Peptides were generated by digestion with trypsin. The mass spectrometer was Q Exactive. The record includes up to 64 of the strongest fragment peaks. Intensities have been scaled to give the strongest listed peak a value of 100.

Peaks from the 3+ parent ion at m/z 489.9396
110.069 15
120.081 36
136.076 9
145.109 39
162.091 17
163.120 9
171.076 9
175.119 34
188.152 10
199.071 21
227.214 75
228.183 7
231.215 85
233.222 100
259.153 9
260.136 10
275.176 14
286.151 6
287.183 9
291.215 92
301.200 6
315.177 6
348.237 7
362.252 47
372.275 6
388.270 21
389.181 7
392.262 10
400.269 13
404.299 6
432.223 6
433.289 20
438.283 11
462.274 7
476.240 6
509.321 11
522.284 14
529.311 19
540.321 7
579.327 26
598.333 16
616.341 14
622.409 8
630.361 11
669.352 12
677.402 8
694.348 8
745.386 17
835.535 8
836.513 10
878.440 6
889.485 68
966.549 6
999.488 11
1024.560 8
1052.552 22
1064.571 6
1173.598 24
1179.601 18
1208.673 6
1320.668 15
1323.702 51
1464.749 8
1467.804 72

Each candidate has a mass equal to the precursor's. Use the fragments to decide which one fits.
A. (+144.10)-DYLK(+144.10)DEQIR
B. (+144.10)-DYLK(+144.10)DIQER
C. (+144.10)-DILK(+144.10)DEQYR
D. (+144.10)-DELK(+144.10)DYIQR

D, i.e. (+144.10)-DELK(+144.10)DYIQR. Matched fragment ions of the b and y series: 4 for A, 4 for B, 3 for C and 10 for D.

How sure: 0.99
Explained peaks:
mz,ion
136.076,immonium Y
145.109,cleaved tag
175.119,y1
260.136,b1
286.151,y2-NH3
389.181,b2
540.321,y7^2
579.327,y4
694.348,y5
889.485,b5
966.549,y6
1024.560,a6
1052.552,b6
1208.673,y8
1467.804,parent
Probably co-isolated: (+144.10)-AALESFDSAAAK(+144.10) [z=3] - b2 287.183, y1 291.215, y2 362.252, b3 400.269, y3 433.289, b4 529.311, b5 616.341, b7 878.440